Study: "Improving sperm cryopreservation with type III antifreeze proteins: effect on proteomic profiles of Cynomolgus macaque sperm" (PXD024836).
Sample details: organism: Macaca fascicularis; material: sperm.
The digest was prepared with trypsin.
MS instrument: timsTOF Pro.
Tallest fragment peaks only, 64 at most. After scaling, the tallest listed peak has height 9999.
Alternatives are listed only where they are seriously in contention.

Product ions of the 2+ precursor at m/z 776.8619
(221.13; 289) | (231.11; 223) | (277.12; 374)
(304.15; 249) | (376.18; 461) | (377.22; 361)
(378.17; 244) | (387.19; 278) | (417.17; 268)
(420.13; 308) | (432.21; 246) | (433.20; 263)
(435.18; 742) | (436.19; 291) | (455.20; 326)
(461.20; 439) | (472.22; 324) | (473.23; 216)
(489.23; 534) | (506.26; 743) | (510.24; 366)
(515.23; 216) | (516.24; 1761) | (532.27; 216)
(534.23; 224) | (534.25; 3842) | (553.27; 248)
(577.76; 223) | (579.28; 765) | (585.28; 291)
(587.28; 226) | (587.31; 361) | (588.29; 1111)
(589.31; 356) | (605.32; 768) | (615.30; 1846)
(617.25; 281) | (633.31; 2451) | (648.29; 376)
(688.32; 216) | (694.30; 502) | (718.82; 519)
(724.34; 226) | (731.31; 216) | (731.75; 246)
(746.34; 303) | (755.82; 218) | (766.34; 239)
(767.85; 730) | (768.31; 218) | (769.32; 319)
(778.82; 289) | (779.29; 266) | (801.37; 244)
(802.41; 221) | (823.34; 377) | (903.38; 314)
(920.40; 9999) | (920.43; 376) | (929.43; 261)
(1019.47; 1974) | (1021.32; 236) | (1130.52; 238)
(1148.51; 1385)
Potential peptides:
#1 VGTFEVPEDFQER (confidence 0.99)
PTMs: none
Mass error: -7.3 ppm
Share of listed intensity explained: 69%
Cleavages seen: 9 of 12
Measured neutral mass: 1551.709 Da
Stretches of unproven order: V1-T3, E12-R13
Peaks accounted for: y2 = 304.15 | y3 = 432.21 | y4 = 579.28 | y5 = 694.30 | y6 = 823.34 | y7 = 920.40 | y8 = 1019.47 | y8²⁺ = 510.24 | y9 = 1148.51 | y10²⁺ = 648.29 | b5 = 534.25 | b6 = 633.31 | y7-NH3 = 903.38 | b4-H2O = 387.19 | b5-H2O = 516.24 | b6-H2O = 615.30 | a6 = 605.32 | parent-H2O²⁺ = 767.85 | internal FE = 277.12 | internal GTFE = 435.18 | internal EVPE = 455.20 | internal FEVP = 473.23